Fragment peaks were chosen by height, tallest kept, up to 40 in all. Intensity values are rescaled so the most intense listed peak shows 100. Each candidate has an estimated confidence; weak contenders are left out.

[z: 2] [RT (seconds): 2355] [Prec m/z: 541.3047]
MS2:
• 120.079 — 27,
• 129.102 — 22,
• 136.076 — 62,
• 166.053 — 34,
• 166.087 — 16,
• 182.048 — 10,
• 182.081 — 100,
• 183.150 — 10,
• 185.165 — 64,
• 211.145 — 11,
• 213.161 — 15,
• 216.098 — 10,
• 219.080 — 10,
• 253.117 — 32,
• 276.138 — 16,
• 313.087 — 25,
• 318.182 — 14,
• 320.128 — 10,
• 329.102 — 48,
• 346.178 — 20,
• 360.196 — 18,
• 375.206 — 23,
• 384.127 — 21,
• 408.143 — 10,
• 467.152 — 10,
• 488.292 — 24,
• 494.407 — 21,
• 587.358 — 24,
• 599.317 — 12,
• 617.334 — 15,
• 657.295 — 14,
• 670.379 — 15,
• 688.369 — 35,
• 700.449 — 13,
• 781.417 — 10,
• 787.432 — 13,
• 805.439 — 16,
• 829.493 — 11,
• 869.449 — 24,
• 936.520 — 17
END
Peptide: LVM(ox)KVIEAY (99%)
PTMs: oxidation on M3 | Calculated monoisotopic mass: 1080.5889 Da | Explained intensity: 47% | Backbone bonds with an ion: 7 of 8 | Protein: Heat shock 70 kDa protein 4L (HSPA4L, O95757) | Location: 711-719 | Measured neutral mass: 1080.595 Da | Residues the ladder does not order: L1-V2
Peaks accounted for:
m/z 182.081: y_1+
m/z 253.117: y_2+
m/z 869.449: y_7+
m/z 213.161: b_2+
m/z 360.196: b_3+
m/z 488.292: b_4+
m/z 587.358: b_5+
m/z 700.449: b_6+
m/z 829.493: b_7+
m/z 185.165: a_2+
m/z 276.138: int M(ox)K
m/z 375.206: int VM(ox)K
m/z 136.076: Imm-Y

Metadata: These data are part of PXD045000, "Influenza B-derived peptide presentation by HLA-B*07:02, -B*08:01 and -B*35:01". The material is from Homo sapiens. Sample details: strain: C1R.B*35:01; material: B-lymphoblastoid cells; genotype: transfected with HLA-B*35:01; treatment: uninfected; extract: HLA class I peptides immunopurified with W6/32 antibody; fraction: pool 3. These are peptides measured without any protease digest. Measured on Q Exactive.